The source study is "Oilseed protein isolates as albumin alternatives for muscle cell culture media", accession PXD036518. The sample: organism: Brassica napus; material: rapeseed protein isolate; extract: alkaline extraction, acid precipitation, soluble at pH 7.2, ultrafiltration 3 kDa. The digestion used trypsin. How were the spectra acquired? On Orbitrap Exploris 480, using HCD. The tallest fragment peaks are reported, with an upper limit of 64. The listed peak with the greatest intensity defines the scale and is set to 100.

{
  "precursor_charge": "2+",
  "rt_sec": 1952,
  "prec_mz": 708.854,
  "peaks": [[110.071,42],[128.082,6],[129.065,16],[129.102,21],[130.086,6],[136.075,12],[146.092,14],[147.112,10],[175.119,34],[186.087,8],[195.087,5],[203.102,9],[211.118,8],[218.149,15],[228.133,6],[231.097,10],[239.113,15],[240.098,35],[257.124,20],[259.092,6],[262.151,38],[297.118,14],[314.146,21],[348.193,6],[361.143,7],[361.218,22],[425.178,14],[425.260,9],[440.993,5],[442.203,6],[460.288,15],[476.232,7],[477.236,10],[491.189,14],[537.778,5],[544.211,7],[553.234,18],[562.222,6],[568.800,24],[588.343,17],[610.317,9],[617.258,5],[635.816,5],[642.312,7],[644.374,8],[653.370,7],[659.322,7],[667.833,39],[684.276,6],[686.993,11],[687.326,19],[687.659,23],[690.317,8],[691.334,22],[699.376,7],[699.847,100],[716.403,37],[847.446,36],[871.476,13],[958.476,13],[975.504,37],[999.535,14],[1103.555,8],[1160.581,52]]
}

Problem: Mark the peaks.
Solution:
- 175.119: y1 +R
- 262.151: y2 +S
- 361.218: y3 +V
- 460.288: y4 +V
- 588.343: y5 +Q
- 716.403: y6 +Q
- 847.446: y7 +M
- 975.504: y8 +Q
- 1103.555: y9 +Q
- 1160.581: y10 +G
- 257.124: b2 +QQ
- 314.146: b3 +G
- 442.203: b4 +Q
- 699.376: y6-NH3
- 958.476: y8-NH3
- 635.816: y11-H2O++
- 239.113: b2-H2O
- 240.098: b2-NH3
- 297.118: b3-NH3
- 425.178: b4-NH3
- 553.234: b5-NH3
- 684.276: b6-NH3
- 699.847: parent-H2O++
- 186.087: int(QG)
- 228.133: int(QV)

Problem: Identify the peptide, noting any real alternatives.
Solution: QQGQQMQQVVSR (99%)

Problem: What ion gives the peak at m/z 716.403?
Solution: Assignment for m/z 716.403: y6, i.e. the last 6 residues (QQVVSR), charge 1+.